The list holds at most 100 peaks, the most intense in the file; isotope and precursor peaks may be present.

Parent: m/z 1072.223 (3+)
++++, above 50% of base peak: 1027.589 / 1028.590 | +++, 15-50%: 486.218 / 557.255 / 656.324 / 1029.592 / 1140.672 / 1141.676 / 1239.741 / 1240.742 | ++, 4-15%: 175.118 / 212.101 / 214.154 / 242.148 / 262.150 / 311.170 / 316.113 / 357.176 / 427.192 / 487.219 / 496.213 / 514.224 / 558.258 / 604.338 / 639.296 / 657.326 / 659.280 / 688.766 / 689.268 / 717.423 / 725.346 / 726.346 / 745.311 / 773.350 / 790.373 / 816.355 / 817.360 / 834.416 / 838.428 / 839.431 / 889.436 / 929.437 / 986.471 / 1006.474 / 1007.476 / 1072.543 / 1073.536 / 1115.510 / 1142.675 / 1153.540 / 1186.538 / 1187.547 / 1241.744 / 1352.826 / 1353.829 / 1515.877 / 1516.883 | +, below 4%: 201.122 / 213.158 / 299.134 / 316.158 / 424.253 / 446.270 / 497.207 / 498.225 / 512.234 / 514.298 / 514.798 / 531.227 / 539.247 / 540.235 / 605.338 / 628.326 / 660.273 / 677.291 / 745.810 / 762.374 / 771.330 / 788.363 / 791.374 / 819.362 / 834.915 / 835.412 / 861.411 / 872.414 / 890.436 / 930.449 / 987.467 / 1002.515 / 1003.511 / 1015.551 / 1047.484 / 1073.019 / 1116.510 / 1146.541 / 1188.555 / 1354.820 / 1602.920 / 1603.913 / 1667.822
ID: (cam)-LADEAVC(cam)IGEAPSNQSYLVIPNVLSAAISR
Confidence: moderate
Observed mass: 3213.647 Da
Labelled peaks: 1027.589 (y10) | 1028.590 (y10 M+1) | 557.255 (b5) | 1140.672 (y11) | 1141.676 (y11 M+1) | 656.324 (b6) | 1239.741 (y12) | 486.218 (b4) | 1029.592 (y10 M+2) | 1240.742 (y12 M+1) | 558.258 (b5 M+1) | 427.192 (int(PSNQ)) | 1352.826 (y13) | 816.355 (b7) | 316.113 (int(ADE)) | 214.154 (a2) | 242.148 (b2) | 657.326 (b6 M+1) | 604.338 (y6) | 929.437 (b8) | 1353.829 (y13 M+1) | 717.423 (y7) | 357.176 (b3) | 175.118 (y1) | 1186.538 (b11) | 1142.675 (y11 M+2) | 311.170 (int(PNV)) | 212.101 (int(PN)) | 817.360 (b7 M+1) | 1115.510 (b10) | 1187.547 (b11 M+1) | 1241.744 (y12 M+2) | 514.224 (int(PSNQS)) | 1515.877 (y14) | 487.219 (b4 M+1) | 262.150 (y2) | 1516.883 (y14 M+1) | 1116.510 (b10 M+1) | 299.134 (int(PSN)) | 1602.920 (y15) | 213.158 (int(LV)) | 514.298 (y10^2) | 1603.913 (y15 M+1) | 201.122 (int(LS)) | 677.291 (int(PSNQSY)) | 930.449 (b8 M+1) | 628.326 (a6) | 788.363 (a7) | 446.270 (y4) | 424.253 (int(VIPN)) | 539.247 (b5-H2O) | 1188.555 (b11 M+2) | 514.798 (y10^2 M+1) | 605.338 (y6 M+1)

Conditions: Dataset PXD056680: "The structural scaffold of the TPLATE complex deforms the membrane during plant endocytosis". Material from Arabidopsis thaliana was analysed. The study determines the structure and flexibility of the plant TPLATE endocytic complex by integrative structural approaches including crosslinking mass spectrometry. The proteins were cleaved with trypsin.